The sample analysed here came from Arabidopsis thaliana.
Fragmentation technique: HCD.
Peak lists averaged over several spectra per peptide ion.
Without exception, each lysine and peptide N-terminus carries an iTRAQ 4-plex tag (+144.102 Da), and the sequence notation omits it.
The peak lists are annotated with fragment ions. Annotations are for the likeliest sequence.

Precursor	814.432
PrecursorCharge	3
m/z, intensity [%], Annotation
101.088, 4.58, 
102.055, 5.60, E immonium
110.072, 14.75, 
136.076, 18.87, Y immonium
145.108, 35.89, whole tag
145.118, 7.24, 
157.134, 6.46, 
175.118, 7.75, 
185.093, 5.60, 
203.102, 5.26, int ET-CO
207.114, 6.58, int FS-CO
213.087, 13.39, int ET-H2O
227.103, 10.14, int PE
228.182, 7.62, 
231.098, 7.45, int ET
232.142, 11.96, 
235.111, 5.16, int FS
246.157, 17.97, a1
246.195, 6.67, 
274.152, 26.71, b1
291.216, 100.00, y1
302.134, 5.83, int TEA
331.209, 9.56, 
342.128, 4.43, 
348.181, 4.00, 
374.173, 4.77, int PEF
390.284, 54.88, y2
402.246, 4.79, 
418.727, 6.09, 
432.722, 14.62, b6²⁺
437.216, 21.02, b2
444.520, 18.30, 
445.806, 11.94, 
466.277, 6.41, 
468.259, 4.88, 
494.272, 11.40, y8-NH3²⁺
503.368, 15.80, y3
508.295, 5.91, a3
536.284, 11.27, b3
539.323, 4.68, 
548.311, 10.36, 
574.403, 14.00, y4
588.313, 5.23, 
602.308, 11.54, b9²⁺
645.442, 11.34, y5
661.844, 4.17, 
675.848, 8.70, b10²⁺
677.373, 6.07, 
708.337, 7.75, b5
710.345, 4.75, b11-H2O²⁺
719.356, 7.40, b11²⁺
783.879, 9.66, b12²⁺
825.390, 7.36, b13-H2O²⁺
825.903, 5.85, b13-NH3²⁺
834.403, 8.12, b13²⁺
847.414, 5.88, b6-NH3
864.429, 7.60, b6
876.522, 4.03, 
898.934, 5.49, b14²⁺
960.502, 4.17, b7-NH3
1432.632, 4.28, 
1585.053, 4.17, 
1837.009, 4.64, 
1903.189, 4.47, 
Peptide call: EYVGDRLPEFSETEAALVK
Confidence: confident, 99%
Bond coverage: 15 of 18
Source protein: Myrosinase 1 (TGG1, P37702)
Residues the ladder does not order: G4-D5, L7-E9